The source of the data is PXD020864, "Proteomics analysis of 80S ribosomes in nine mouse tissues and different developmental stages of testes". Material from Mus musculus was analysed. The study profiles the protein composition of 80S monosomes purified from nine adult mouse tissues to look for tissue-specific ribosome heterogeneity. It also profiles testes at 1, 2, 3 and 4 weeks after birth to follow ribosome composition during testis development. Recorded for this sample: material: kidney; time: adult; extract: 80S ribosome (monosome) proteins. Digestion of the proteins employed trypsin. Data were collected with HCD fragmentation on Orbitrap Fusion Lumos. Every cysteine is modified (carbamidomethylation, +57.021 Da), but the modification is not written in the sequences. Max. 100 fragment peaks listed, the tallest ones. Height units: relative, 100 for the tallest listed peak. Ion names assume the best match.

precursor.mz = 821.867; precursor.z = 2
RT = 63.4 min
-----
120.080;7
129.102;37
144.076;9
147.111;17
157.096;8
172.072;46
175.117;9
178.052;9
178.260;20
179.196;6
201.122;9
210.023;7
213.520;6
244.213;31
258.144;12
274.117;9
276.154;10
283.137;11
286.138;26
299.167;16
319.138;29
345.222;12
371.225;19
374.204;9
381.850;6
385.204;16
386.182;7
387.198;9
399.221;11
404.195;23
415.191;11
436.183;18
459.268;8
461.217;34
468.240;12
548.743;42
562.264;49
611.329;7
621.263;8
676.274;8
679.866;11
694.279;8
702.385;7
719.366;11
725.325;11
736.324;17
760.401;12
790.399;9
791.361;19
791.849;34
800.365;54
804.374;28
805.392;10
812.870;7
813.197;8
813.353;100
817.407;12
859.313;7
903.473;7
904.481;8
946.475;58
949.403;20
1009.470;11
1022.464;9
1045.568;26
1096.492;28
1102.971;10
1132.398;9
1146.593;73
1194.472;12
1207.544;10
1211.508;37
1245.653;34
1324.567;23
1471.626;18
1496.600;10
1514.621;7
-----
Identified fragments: {"147.11": "y1 +K", "276.15": "y2 +E", "436.18": "y3 +C", "621.26": "y5 +NA", "949.40": "y8 +GRD", "1096.49": "y9 +F", "548.74": "y9^2", "1211.51": "y10 +D", "736.32": "y12^2 +FL", "172.07": "b1 +(carb)-Q", "319.14": "b2 +F", "1022.46": "b8", "1207.54": "b10 +NA", "1496.60": "b12 +CE", "129.10": "y1-H2O", "258.14": "y2-H2O", "1194.47": "y10-NH3", "415.19": "b3-NH3", "144.08": "a1", "812.87": "prec-H2O^2", "813.35": "prec-NH3^2", "120.08": "imm(F)"}
Putative IDs:
  (carb)-QFLDFGRDNACEK: 0.90
Modified residues: carbamylation on the N-terminus
Elemental formula: C69H103N21O24S
Share of listed intensity explained: 35%
Backbone bonds with an ion: 9 of 12
From protein: [Pyruvate dehydrogenase (acetyl-transferring)] kinase isozyme 3, mitochondrial (Pdk3, Q922H2)
Residues: 31-43
Taxon: Mus musculus
Observed mass: 1641.719 Da
Residues whose order the peaks leave open: G6-D8, N9-A10